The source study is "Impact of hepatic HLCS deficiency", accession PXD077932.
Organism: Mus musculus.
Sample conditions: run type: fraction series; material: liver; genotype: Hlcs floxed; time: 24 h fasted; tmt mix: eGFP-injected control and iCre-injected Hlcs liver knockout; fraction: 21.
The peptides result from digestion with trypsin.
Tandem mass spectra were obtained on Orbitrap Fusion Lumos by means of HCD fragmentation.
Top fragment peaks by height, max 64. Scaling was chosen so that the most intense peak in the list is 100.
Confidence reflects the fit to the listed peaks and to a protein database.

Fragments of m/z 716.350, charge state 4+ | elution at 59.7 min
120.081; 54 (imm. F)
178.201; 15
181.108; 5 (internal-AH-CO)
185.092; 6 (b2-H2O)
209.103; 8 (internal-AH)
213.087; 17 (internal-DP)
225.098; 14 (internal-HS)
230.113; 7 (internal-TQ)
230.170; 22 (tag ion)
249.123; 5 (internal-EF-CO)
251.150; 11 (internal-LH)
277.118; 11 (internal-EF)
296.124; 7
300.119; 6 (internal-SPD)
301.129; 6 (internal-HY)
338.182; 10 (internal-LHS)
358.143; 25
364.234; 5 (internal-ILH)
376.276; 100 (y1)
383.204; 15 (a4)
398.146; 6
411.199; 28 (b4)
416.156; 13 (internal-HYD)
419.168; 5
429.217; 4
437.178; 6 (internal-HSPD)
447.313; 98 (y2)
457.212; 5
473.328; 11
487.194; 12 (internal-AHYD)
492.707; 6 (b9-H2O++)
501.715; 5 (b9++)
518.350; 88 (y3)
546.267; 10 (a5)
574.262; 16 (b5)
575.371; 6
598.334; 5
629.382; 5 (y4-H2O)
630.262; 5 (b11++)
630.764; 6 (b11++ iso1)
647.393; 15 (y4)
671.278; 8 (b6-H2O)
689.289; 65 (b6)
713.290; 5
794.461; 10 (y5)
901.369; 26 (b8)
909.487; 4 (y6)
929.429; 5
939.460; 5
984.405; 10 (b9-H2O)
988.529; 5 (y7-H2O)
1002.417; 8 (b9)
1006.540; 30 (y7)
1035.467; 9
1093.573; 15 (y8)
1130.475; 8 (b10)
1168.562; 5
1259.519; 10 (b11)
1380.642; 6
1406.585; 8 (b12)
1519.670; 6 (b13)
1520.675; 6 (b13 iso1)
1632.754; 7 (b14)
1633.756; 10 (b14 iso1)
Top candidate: TTAHYDPDTQEFILHSPDFEAAK(+229.16)
Assignment confidence: 99%
Elemental formula: C126[13C]4H189N30[15N]O42
Matched intensity: 87%
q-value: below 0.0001
Taxon: Mus musculus
Precursor neutral mass: 2861.371 Da
Order not shown by the fragments: T1-H4, P7-D8